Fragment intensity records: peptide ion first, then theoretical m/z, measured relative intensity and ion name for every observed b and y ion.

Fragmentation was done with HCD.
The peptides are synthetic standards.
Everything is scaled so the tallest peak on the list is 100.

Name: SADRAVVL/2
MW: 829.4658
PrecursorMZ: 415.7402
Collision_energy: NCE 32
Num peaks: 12
132.10 33 y1
159.08 4 b2
231.17 14 y2
251.12 3 b5++
300.66 2 b6++
430.20 12 b4
501.24 33 b5
557.38 2 y5
600.31 100 b6
672.40 24 y6
699.38 33 b7
743.44 3 y7

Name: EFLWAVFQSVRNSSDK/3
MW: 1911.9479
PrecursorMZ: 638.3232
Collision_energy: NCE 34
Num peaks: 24
147.11 16 y1
262.14 8 y2
277.12 40 b2
349.17 5 y3
390.20 7 b3
436.20 3 y4
446.73 3 y8++
510.76 11 y9++
550.25 3 y5
576.28 4 b4
584.29 55 y10++
633.83 48 y11++
647.32 2 b5
669.34 100 y12++
706.35 10 y6
762.38 49 y13++
805.42 6 y7
818.93 16 y14++
892.45 22 y8
893.46 10 b7
1020.51 18 y9
1167.58 26 y10
1266.64 7 y11
1337.68 5 y12

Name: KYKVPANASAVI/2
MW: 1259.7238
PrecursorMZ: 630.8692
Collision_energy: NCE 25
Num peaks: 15
132.10 4 y1
231.17 25 y2
292.17 8 b2
420.26 8 b3
436.75 3 b8++
480.27 7 b9++
515.79 79 b10++
519.33 28 b4
565.32 100 b11++
742.41 22 y8
872.50 4 b8
959.53 3 b9
969.57 6 y10
1030.57 29 b10
1129.64 7 b11